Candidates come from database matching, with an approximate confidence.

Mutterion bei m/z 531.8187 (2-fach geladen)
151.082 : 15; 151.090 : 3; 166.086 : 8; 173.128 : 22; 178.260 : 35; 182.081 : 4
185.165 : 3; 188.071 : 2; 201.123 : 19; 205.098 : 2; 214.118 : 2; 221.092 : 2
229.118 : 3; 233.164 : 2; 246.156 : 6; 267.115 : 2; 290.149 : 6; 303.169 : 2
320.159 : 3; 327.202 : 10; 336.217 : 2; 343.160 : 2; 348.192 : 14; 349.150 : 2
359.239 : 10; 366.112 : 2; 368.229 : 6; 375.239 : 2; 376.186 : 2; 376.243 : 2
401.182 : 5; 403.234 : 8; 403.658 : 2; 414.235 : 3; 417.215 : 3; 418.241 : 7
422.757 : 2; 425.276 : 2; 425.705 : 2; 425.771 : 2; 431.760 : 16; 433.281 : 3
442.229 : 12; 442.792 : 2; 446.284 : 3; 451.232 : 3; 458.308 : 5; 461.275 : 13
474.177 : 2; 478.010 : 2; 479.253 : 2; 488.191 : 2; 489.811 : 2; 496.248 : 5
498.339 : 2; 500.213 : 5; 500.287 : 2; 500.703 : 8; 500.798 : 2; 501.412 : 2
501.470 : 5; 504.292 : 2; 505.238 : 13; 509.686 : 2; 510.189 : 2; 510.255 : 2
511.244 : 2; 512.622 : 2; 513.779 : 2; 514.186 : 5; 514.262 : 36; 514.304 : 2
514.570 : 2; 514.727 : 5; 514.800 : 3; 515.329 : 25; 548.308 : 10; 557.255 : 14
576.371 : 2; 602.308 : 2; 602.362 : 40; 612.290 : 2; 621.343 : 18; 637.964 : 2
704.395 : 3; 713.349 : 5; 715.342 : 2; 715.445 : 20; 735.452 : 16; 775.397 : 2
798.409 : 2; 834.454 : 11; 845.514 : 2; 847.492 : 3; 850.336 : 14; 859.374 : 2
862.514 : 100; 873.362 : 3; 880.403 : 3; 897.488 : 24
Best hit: TVFISGVIAR - 99%
Modifications: none
Calculated monoisotopic mass: 1061.6233 Da
Precursor mass error: -0.5 ppm
Intensity explained: 42%
Bond coverage: 7 of 9
From protein: Death-associated protein 1 (DAP, P51397)
Location: 56-65
Protein's organism: Homo sapiens
Annotation:
ion	m/z
y2	246.156
y3	359.239
y4	458.308
y5	515.329
y6	602.362
y7	715.445
y8	862.514
y8^2	431.760
b2	201.123
b3	348.192
b4	461.275
b5	548.308
b7	704.395
y8-H2O^2	422.757
a2	173.128
a4	433.281

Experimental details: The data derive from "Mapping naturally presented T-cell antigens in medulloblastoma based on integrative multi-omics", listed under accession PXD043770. Species sampled: Homo sapiens. Conditions of this sample: material: brain tumor tissue; clinical group: medulloblastoma; extract: HLA class I immunoprecipitation (W6/32). Enzyme: none (no digestion step). Instrument used: Orbitrap Fusion Lumos. Fragmentation used: CID.